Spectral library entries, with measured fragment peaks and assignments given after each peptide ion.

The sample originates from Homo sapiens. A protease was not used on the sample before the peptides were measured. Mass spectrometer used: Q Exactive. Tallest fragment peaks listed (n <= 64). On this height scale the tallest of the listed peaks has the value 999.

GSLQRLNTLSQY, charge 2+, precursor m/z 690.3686
productMz:101.07; rel:191; ion:imm. Q
productMz:102.06; rel:56
productMz:105.07; rel:179
productMz:110.07; rel:117
productMz:120.08; rel:210
productMz:129.10; rel:87
productMz:136.08; rel:385; ion:imm. Y
productMz:165.06; rel:87
productMz:171.08; rel:66
productMz:181.06; rel:122
productMz:182.08; rel:185; ion:y1+
productMz:187.14; rel:82; ion:TL-CO internal
productMz:198.09; rel:55; ion:NT-H2O internal
productMz:199.07; rel:109
productMz:201.12; rel:50; ion:SL internal
productMz:207.11; rel:54
productMz:215.14; rel:57; ion:TL internal
productMz:216.10; rel:580; ion:NT internal
productMz:226.12; rel:86
productMz:235.11; rel:48
productMz:240.14; rel:59; ion:b3-H2O+
productMz:247.11; rel:145
productMz:265.12; rel:94
productMz:292.13; rel:403; ion:y2-H2O+
productMz:293.11; rel:499; ion:y2-NH3+
productMz:310.14; rel:104; ion:y2+
productMz:311.17; rel:52; ion:SLQ-H2O internal
productMz:329.18; rel:48; ion:SLQ internal
productMz:333.11; rel:140
productMz:357.25; rel:89
productMz:362.14; rel:67
productMz:375.20; rel:56
productMz:380.15; rel:200; ion:y3-NH3+
productMz:397.17; rel:62; ion:y3+
productMz:469.78; rel:59
productMz:542.31; rel:246; ion:b5+
productMz:627.40; rel:64; ion:a6+
productMz:655.39; rel:151; ion:b6+
productMz:670.45; rel:95
productMz:741.44; rel:70; ion:a7+
productMz:769.43; rel:404; ion:b7+
productMz:795.45; rel:45
productMz:807.37; rel:207
productMz:813.46; rel:59
productMz:826.46; rel:191
productMz:835.44; rel:54
productMz:842.49; rel:306; ion:a8+
productMz:852.47; rel:456; ion:b8-H2O+
productMz:870.48; rel:740; ion:b8+
productMz:911.55; rel:158
productMz:939.54; rel:242
productMz:955.57; rel:999; ion:a9+
productMz:965.56; rel:96; ion:b9-H2O+
productMz:966.54; rel:86; ion:b9-NH3+
productMz:983.57; rel:655; ion:b9+
productMz:994.53; rel:83; ion:y8+
productMz:1024.60; rel:50
productMz:1026.61; rel:95
productMz:1042.61; rel:355; ion:a10+
productMz:1052.59; rel:415; ion:b10-H2O+
productMz:1070.60; rel:428; ion:b10+
productMz:1122.60; rel:45; ion:y9+
productMz:1170.67; rel:81; ion:a11+
productMz:1198.65; rel:154; ion:b11+
ID confidence: confident, 99%